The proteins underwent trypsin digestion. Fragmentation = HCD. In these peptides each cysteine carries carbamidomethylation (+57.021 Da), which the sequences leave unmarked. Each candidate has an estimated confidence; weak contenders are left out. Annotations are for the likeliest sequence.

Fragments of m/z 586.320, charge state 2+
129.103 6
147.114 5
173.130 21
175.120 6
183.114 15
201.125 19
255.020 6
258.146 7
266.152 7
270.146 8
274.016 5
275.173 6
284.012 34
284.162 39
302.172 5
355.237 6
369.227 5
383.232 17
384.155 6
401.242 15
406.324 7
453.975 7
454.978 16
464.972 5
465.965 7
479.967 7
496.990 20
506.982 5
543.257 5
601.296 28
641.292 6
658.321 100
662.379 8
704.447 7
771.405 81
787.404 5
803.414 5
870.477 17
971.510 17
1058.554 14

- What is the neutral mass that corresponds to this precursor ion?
  It is 1170.625 Da, since (m/z − 1.00728) × 2 gives that value.

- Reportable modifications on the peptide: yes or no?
  No.

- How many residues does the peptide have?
  It has 11 residues.

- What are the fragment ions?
  147.114 → y1 +K
275.173 → y2 +Q
601.296 → y5 +PND
658.321 → y6 +G
771.405 → y7 +I
870.477 → y8 +V
971.510 → y9 +T
1058.554 → y10 +S
201.125 → b2 +IS
302.172 → b3 +T
401.242 → b4 +V
129.103 → y1-H2O
258.146 → y2-NH3
641.292 → y6-NH3
183.114 → b2-H2O
284.162 → b3-H2O
383.232 → b4-H2O
173.130 → a2
384.155 → GPND internal

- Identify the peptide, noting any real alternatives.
  ISTVIGPNDQK (confidence 90%)

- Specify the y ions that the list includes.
  y1, y2, y5, y6, y7, y8, y9 and y10.

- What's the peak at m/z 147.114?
  Ion y1 is the peak at m/z 147.114: the last residue (K), charge 1+.

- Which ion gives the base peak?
  Identity of m/z 658.321: y6 - the last 6 residues (GPNDQK), charge 1+.